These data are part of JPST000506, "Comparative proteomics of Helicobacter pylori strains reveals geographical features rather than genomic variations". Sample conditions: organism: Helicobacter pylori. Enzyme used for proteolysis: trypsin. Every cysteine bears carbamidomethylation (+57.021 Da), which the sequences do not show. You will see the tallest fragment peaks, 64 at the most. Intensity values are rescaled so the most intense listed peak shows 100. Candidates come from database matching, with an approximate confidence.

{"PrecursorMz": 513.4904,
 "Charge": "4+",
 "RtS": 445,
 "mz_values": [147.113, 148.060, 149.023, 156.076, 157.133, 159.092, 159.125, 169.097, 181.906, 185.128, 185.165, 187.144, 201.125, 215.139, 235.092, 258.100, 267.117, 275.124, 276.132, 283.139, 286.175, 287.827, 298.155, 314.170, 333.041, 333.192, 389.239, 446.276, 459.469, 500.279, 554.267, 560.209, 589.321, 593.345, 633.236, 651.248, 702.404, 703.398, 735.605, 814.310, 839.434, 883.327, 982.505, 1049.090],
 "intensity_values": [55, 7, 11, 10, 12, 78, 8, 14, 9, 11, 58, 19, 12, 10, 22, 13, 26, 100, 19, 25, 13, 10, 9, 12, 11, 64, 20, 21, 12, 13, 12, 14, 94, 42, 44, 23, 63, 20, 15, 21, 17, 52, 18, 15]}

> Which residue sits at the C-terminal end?
K = lysine.

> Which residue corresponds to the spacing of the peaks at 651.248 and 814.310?
Delta = 163.062; match: tyrosine (Y) (residue mass 163.063).

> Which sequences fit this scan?
1. HHSDSSYSPANFQFLWK (prob. 99%)

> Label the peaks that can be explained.
147.113: y1, 159.092: W immonium, 169.097: int PA, 275.124: b2, 276.132: int FQ, 283.139: int PAN, 333.192: y2, 446.276: y3, 593.345: y4, 633.236: b6-18, 651.248: b6, 814.310: b7, 883.327: b8-18, 982.505: y7

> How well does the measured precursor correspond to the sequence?
Compared with the calculated m/z (513.4906), the error amounts to -0.4 ppm.

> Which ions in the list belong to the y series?
y1, y2, y3, y4 and y7.